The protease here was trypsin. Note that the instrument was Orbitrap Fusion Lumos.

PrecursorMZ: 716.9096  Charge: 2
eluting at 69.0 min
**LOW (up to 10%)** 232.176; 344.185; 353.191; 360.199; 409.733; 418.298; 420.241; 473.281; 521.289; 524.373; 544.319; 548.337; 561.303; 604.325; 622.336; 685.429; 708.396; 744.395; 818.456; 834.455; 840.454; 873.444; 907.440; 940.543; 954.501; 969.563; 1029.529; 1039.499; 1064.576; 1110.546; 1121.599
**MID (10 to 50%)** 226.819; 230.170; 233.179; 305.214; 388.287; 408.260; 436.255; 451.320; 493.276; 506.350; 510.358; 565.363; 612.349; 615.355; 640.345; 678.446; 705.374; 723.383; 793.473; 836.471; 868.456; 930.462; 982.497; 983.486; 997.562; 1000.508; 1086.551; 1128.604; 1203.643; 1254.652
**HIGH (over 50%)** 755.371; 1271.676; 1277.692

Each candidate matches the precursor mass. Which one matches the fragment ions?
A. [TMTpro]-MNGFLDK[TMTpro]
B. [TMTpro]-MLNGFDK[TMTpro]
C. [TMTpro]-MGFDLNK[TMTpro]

The answer is [TMTpro]-MGFDLNK[TMTpro], option C.

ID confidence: 99%
Explained peaks:
b4 755.37
y3 678.45
b1 436.26
y1 451.32
y2 565.36
y6 997.56
intact tag 305.21
b6 982.50
b5 868.46
y4 793.47
b3 640.35
a1 408.26
b2 493.28
a3 612.35
y5 940.54
parent-NH3++ 708.40
a5 840.45
y2-NH3 548.34
b3-H2O 622.34
a6 954.50
Further peaks fit a co-eluting peptide: [TMTpro]-DTTTIIDGVGEEAAIQGR, charge 3, m/z 717.38; its peaks: y3 360.20, y4 473.28, b2 521.29, y5 544.32, y6 615.36, b4 723.38, y7 744.40, b5 836.47, y8 873.44, y9 930.46, y10 1029.53, b7 1064.58, y11 1086.55, b8 1121.60, b10 1277.69